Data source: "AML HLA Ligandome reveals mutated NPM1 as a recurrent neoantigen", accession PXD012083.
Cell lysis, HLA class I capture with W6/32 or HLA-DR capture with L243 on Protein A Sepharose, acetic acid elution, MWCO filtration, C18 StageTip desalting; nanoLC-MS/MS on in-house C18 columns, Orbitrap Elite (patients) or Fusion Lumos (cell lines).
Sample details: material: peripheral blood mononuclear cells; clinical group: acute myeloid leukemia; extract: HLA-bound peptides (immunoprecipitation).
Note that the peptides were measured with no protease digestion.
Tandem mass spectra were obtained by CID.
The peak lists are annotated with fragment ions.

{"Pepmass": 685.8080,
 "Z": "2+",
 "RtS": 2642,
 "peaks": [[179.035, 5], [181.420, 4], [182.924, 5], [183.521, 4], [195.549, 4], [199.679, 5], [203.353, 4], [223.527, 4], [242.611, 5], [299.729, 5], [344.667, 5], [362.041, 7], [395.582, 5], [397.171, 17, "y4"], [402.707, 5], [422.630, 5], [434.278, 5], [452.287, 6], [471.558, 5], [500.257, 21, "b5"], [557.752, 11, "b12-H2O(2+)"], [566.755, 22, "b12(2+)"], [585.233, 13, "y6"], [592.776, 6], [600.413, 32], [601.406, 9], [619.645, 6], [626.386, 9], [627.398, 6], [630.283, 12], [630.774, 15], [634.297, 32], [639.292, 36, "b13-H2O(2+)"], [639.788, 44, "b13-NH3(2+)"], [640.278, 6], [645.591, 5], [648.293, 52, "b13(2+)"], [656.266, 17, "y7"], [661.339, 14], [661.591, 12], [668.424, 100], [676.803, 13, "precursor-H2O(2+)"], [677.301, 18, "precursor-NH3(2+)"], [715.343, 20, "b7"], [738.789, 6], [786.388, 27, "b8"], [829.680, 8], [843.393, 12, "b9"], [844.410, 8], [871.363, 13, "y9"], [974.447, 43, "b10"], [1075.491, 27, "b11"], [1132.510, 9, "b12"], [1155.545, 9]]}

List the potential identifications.
TNRGASQAGMTGYG (99%)

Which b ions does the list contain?
b5, b7, b8, b9, b10, b11, b12 and b13.

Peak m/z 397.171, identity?
At m/z 397.171: y4, corresponding to the last 4 residues (TGYG), charge 1+.

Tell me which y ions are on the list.
y4, y6, y7 and y9.

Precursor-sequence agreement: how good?
Calculation gives m/z 685.8095, hence an error of -2.2 ppm.